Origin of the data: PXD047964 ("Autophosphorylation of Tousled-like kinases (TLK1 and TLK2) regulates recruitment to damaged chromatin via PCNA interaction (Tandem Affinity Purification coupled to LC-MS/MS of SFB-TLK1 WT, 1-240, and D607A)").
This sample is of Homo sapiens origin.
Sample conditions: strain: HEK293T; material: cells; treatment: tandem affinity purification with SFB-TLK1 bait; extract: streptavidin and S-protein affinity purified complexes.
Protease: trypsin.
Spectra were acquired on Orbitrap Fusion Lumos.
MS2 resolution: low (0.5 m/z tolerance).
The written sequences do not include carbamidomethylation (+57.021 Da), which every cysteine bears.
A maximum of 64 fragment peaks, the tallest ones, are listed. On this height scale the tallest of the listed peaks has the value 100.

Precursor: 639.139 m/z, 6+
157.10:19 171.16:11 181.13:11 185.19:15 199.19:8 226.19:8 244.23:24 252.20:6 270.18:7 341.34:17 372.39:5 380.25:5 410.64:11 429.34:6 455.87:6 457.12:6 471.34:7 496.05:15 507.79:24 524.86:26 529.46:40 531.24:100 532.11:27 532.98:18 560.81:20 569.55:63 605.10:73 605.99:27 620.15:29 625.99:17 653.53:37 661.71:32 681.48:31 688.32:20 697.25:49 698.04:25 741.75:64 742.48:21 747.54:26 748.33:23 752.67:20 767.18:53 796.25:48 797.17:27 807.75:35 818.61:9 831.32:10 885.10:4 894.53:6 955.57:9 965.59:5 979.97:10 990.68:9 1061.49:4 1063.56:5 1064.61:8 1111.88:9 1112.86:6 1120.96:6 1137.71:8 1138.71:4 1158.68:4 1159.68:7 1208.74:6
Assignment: SPQNSHSHSTPSSSVRPNS(ph)PSPTALAFGDHPIVQPK at M+1 (unlikely, 30%); else SPQNSHSHSTPSSSVRPNSPS(ph)PTALAFGDHPIVQPK at M+1 (unlikely, 25%); else SPQNSHSHSTPS(ph)SSVRPNSPSPTALAFGDHPIVQPK at M+1 (unlikely, 5%); else SPQNSHSHSTPSS(ph)SVRPNSPSPTALAFGDHPIVQPK at M+1 (unlikely, 5%)
Positional isomers that this scan does not fully resolve.
Precursor neutral mass: 3828.790 Da (M+1 peak)
Ions assigned, assuming the first:
157.10 19 a2 or b3^2
171.16 11 ?
181.13 11 ?
185.19 15 b2
199.19 8 ?
226.19 8 y2-H2O
244.23 24 y2
252.20 6 ?
270.18 7 ?
341.34 17 y6^2
372.39 5 y3
380.25 5 ?
410.64 11 ?
429.34 6 ?
455.87 6 ?
457.12 6 ?
471.34 7 y4
496.05 15 y9^2 or b5-H2O
507.79 24 ?
524.86 26 ?
529.46 40 ?
531.24 100 ?
532.11 27 ?
532.98 18 ?
560.81 20 ?
569.55 63 y10^2
605.10 73 y11^2
605.99 27 ?
620.15 29 ?
625.99 17 ?
653.53 37 ?
661.71 32 y12^2
681.48 31 y6
688.32 20 ?
697.25 49 y13^2
698.04 25 ?
741.75 64 ?
742.48 21 ?
747.54 26 y14^2
748.33 23 ?
752.67 20 ?
767.18 53 ?
796.25 48 y15^2
797.17 27 ?
807.75 35 ?
818.61 9 y7
831.32 10 ?
885.10 4 ?
894.53 6 ?
955.57 9 ?
965.59 5 ?
979.97 10 ?
990.68 9 y9
1061.49 4 ?
1063.56 5 b10
1064.61 8 ?
1111.88 9 ?
1112.86 6 ?
1120.96 6 ?
1137.71 8 y10
1138.71 4 y10 isotope
1158.68 4 ?
1159.68 7 b22-H2O^2
1208.74 6 y11